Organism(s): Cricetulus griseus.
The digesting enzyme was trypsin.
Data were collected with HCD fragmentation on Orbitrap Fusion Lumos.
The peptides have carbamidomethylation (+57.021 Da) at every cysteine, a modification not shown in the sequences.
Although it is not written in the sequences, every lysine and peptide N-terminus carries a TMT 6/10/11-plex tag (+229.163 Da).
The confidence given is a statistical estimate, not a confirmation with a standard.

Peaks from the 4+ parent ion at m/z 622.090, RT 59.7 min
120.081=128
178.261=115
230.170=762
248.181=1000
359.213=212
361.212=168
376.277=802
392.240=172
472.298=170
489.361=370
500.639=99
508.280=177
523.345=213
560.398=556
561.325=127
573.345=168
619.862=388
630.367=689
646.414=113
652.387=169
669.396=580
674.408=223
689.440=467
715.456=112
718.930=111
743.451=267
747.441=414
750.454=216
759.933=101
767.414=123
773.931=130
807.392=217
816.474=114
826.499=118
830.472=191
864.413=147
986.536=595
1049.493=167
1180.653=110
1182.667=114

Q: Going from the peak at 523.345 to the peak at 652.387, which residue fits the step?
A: A residue mass of 129.043, that of glutamate (E), matches the observed gap of 129.042.

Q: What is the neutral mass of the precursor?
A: First m/z − 1.00728, then × 4: 2484.331 Da.

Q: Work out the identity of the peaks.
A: [(376.277, "y1"), (230.170, "tag ion"), (669.396, "y7++"), (747.441, "y9++"), (619.862, "y6++"), (807.392, "b5"), (523.345, "y2"), (508.280, "b2"), (652.387, "y3"), (361.212, "b1"), (1049.493, "b8"), (864.413, "b6"), (120.081, "imm. F"), (767.414, "y4"), (718.930, "y8++")]

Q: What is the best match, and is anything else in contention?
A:
1. MFDPSGQGVVNKDEFK, probability 0.99